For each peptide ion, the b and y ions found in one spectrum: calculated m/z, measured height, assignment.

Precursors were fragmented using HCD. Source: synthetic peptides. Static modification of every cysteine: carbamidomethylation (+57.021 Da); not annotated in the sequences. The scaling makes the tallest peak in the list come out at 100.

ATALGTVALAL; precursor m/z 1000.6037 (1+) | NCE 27
mz:685.388 int:100 b8
mz:614.351 int:59 b7
mz:798.472 int:58 b9
mz:869.509 int:35 b10
mz:515.282 int:30 b6
mz:357.213 int:17 b4
mz:757.482 int:6 y8
mz:486.329 int:6 y5
mz:244.129 int:5 b3
mz:644.398 int:4 y7
mz:387.260 int:3 y4
mz:203.139 int:3 y2
mz:587.376 int:3 y6
mz:316.223 int:3 y3
mz:828.519 int:2 y9
mz:173.092 int:1 b2

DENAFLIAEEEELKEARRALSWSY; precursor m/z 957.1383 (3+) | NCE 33
mz:1147.095 int:100 y19^2+
mz:1090.553 int:99 y18^2+
mz:1034.011 int:96 y17^2+
mz:1220.629 int:68 y20^2+
mz:359.120 int:47 b3
mz:430.157 int:43 b4
mz:245.077 int:37 b2
mz:998.492 int:28 y16^2+
mz:1256.148 int:16 y21^2+
mz:933.971 int:16 y15^2+
mz:577.225 int:14 b5
mz:690.309 int:14 b6
mz:869.450 int:12 y14^2+
mz:1313.169 int:11 y22^2+
mz:740.407 int:9 y12^2+
mz:182.081 int:6 y1
mz:1109.585 int:5 y9

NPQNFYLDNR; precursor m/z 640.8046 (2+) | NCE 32
mz:289.162 int:100 y2
mz:941.448 int:65 y7
mz:680.336 int:51 y5
mz:517.273 int:41 y4
mz:583.783 int:37 y9^2+
mz:827.405 int:33 y6
mz:404.189 int:27 y3
mz:340.162 int:27 b3
mz:1069.506 int:15 y8
mz:212.103 int:10 b2
mz:175.119 int:9 y1
mz:454.204 int:7 b4
mz:601.273 int:4 b5
mz:764.336 int:2 b6
mz:535.257 int:2 y8^2+
mz:1166.559 int:1 y9
mz:992.447 int:1 b8
mz:877.420 int:1 b7
mz:340.672 int:1 y5^2+
mz:471.227 int:1 y7^2+

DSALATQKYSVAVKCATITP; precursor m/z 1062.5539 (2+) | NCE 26
mz:1005.022 int:100 b19^2+
mz:1005.040 int:100 y19^2+
mz:954.498 int:44 b18^2+
mz:1334.695 int:40 b13
mz:458.225 int:22 b5
mz:1164.589 int:18 b11
mz:960.518 int:17 y9
mz:1065.521 int:15 b10
mz:1235.627 int:15 b12
mz:387.187 int:15 b4
mz:1146.619 int:15 y11
mz:274.103 int:14 b3
mz:978.489 int:14 b9
mz:897.956 int:14 b17^2+
mz:790.413 int:13 y7
mz:687.331 int:10 b7
mz:217.118 int:9 y2

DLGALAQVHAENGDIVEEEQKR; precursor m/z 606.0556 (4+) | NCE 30
mz:731.701 int:100 y20^3+
mz:689.358 int:61 y5
mz:229.118 int:40 b2
mz:818.400 int:40 y6
mz:827.395 int:39 y14^2+
mz:689.015 int:36 y18^3+
mz:651.320 int:31 y17^3+
mz:286.140 int:30 b3
mz:917.469 int:25 y7
mz:459.238 int:17 y7^2+
mz:357.177 int:13 b4
mz:758.866 int:13 y13^2+
mz:876.929 int:13 y15^2+
mz:976.477 int:12 y17^2+
mz:712.694 int:11 y19^3+
mz:601.804 int:11 y10^2+
mz:175.119 int:10 y1
mz:560.315 int:9 y4
mz:515.780 int:9 y8^2+
mz:940.958 int:8 y16^2+
mz:409.704 int:7 y6^2+
mz:627.641 int:7 y16^3+
mz:1276.628 int:6 b13
mz:723.347 int:6 y12^2+
mz:345.182 int:4 y5^2+
mz:573.293 int:4 y9^2+
mz:431.272 int:4 y3
mz:802.407 int:4 b16^2+
mz:1033.019 int:3 y18^2+
mz:551.932 int:3 y14^3+
mz:584.955 int:2 y15^3+
mz:303.214 int:2 y2

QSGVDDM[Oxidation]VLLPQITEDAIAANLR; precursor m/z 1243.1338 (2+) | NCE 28
mz:1411.754 int:100 y13
mz:1524.838 int:19 y14
mz:1074.514 int:11 b10
mz:1637.922 int:11 y15
mz:1073.559 int:7 y10
mz:544.320 int:6 y5
mz:961.430 int:6 b9
mz:728.441 int:6 y7
mz:473.283 int:4 y4
mz:1186.643 int:3 y11
mz:175.119 int:3 y1
mz:749.277 int:2 b7
mz:972.511 int:2 y9
mz:848.345 int:1 b8
mz:1314.701 int:1 y12
mz:843.468 int:1 y8

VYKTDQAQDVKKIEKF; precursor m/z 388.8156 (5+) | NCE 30
mz:166.086 int:100 y1
mz:503.800 int:70 y8^2+
mz:446.287 int:69 y7^2+
mz:294.181 int:66 y2
mz:396.753 int:62 y6^2+
mz:297.860 int:56 y7^3+
mz:664.403 int:49 y5
mz:603.348 int:47 y10^2+
mz:567.830 int:35 y9^2+
mz:536.308 int:32 y4
mz:792.498 int:31 y6
mz:423.224 int:27 y3
mz:559.977 int:20 y14^3+
mz:332.705 int:14 y5^2+
mz:263.139 int:13 b2
mz:1006.593 int:11 y8
mz:891.566 int:9 y7
mz:724.891 int:9 y12^2+
mz:667.377 int:8 y11^2+
mz:402.568 int:6 y10^3+
mz:336.203 int:4 y8^3+
mz:775.415 int:4 y13^2+
mz:378.889 int:4 y9^3+
mz:268.658 int:3 y4^2+

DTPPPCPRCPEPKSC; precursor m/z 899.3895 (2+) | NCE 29
mz:791.352 int:100 y13^2+
mz:742.826 int:31 y12^2+
mz:1484.644 int:16 y12
mz:491.228 int:15 y4
mz:1387.592 int:12 y11
mz:841.876 int:9 y14^2+
mz:1307.551 int:9 b11
mz:694.299 int:8 y11^2+
mz:1130.508 int:6 y9
mz:810.369 int:5 b14^2+
mz:266.081 int:3 y2
mz:314.135 int:2 b3
mz:179.048 int:2 y1
mz:1081.455 int:2 b9
mz:217.082 int:2 b2
mz:1290.539 int:2 y10
mz:411.187 int:1 b4
mz:394.175 int:1 y3